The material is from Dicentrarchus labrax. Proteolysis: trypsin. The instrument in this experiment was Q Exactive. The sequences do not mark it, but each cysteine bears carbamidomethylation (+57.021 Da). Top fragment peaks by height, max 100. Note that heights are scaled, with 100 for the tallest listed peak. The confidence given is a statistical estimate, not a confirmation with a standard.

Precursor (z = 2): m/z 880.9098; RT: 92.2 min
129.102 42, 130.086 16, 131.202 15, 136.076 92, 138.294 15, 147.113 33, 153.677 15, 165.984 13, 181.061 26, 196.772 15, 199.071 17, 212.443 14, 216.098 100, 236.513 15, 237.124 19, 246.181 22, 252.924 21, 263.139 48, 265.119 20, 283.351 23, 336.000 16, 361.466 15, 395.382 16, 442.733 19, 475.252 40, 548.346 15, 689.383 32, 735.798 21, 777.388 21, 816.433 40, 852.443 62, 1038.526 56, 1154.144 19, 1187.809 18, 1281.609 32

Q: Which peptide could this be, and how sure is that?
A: SQYTDQWYTLNDVK, probability 0.99

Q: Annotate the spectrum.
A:
m/z 216.098: b2
m/z 136.076: imm Y
m/z 852.443: y7
m/z 1038.526: y8
m/z 129.102: y1-H2O
m/z 475.252: y4
m/z 147.113: y1
m/z 689.383: y6
m/z 1281.609: y10
m/z 246.181: y2
m/z 265.119: internal-YT
m/z 237.124: internal-YT-CO
m/z 199.071: b2-NH3
m/z 130.086: y1-NH3

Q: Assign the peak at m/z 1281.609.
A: m/z 1281.609 is due to y10, that is, the last 10 residues (DQWYTLNDVK), charge 1+.

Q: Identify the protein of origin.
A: Extended synaptotagmin-1 (esyt1b, A0A8C4HT70), residues 1519 to 1532.